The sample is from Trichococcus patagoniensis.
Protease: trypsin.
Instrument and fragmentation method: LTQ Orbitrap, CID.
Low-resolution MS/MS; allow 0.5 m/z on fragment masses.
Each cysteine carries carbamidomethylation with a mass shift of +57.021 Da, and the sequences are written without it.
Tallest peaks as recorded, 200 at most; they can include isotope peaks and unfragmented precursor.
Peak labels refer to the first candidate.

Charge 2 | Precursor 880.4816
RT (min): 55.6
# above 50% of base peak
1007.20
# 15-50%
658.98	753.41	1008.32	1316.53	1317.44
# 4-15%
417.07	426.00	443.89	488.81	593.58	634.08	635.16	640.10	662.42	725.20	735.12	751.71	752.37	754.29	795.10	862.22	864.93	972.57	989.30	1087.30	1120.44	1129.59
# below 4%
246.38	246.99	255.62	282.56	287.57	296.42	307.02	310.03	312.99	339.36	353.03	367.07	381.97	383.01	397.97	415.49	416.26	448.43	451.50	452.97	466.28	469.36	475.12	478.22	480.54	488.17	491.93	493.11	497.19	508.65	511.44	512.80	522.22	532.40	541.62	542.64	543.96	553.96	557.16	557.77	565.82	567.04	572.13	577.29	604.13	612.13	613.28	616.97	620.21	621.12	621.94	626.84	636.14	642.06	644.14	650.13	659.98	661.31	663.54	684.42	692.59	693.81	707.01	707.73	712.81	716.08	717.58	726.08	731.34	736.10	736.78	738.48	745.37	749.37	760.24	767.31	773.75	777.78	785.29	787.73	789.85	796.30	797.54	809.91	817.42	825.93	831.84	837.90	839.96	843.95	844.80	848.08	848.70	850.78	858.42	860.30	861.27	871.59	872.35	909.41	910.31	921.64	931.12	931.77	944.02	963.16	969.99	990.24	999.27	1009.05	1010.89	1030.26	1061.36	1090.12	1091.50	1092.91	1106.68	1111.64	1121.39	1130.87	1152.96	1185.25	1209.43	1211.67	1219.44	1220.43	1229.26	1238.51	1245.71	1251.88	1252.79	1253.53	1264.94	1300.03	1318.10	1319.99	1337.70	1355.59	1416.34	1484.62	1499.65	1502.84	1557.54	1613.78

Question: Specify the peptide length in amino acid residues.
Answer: It has 15 residues.

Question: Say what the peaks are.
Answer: {"1007.20": "y8", "1120.44": "y9 +L", "1219.44": "y10 +V", "1316.53": "y11 +P", "658.98": "y11^2", "751.71": "y12^2 +W", "443.89": "b4", "640.10": "b6 +PV", "753.41": "b7 +L", "1238.51": "b11", "1337.70": "b12 +V", "989.30": "y8-H2O", "426.00": "b4-H2O", "735.12": "b7-H2O", "725.20": "a7", "736.10": "b7-H2O 13C", "754.29": "b7 13C", "990.24": "y8-H2O 13C", "1008.32": "y8 13C", "1121.39": "y9 13C", "1317.44": "y11 13C"}

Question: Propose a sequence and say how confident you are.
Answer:
  LGSWPVLPIFQVM[Oxidation]EK (prob. 99%)

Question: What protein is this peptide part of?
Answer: Phosphoribosylformylglycinamidine cyclo-ligase (purM, A0A2T5IIF6), residues 271 to 285.